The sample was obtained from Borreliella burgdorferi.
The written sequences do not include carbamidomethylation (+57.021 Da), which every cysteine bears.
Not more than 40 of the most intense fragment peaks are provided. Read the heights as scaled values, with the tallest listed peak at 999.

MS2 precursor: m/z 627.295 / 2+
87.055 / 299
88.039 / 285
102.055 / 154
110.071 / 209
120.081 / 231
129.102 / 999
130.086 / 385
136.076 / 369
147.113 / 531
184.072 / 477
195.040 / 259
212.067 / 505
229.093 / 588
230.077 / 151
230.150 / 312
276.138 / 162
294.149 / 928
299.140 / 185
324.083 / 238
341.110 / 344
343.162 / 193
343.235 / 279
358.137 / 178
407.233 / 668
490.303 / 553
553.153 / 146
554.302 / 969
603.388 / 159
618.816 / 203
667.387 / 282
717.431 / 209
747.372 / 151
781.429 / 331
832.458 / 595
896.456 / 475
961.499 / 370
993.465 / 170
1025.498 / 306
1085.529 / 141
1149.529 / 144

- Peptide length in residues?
  Number of residues: 10.

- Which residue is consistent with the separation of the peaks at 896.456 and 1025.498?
  For a gap of 129.042, the match is glutamate (E), with residue mass 129.043.

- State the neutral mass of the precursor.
  1252.575 Da, where the mass equals 2 times (m/z − 1.00728).

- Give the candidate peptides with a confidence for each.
  NNEDNIFLM(ox)K - 99%

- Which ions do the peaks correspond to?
  y_1-H2O 129.102, y_4 554.302, y_2 294.149, y_3 407.233, y_7-CH4SO 832.458, b_2 229.093, y_4-CH4SO 490.303, y_1 147.113, b_2-NH3 212.067, y_7 896.456, y_1-NH3 130.086, y_8-CH4SO 961.499, b_3-NH3 341.110, y_6 781.429, y_2-CH4SO 230.150, y_8 1025.498, a_1 87.055, immonium D 88.039, y_5 667.387, y_3-CH4SO 343.235, immonium F 120.081, y_6-CH4SO 717.431, internal DNI 343.162, b_3 358.137, y_2-H2O 276.138, y_5-CH4SO 603.388, immonium E 102.055, internal DN 230.077